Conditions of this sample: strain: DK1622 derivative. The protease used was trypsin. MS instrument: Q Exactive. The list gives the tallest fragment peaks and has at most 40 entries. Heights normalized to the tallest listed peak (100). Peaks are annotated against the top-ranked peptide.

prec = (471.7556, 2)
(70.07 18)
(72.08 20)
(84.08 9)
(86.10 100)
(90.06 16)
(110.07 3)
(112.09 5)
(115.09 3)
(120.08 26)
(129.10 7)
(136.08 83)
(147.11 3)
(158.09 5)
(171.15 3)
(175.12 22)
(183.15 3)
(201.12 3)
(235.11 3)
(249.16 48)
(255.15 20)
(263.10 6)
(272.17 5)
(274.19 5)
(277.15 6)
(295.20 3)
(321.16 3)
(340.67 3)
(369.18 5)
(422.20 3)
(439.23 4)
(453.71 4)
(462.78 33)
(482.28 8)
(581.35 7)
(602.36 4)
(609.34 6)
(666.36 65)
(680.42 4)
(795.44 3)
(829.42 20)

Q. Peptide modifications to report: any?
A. None.

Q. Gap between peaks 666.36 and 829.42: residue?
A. For a gap of 163.06, the match is tyrosine (Y), with residue mass 163.06.

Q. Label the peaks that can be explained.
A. 175.12 = y_1 +R | 439.23 = y_3 +TY | 609.34 = y_5 +GL | 666.36 = y_6 +G | 829.42 = y_7 +Y | 277.15 = b_2 +LY | 158.09 = y_1-NH3 | 321.16 = y_2-NH3 | 422.20 = y_3-NH3 | 249.16 = a_2 | 86.10 = L/I immonium | 112.09 = R-NH3 immonium | 136.08 = Y immonium

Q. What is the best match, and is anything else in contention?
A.
  LYGGLTYR | secure

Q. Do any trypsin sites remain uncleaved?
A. No missed sites.

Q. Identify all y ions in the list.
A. y1, y3, y5, y6 and y7.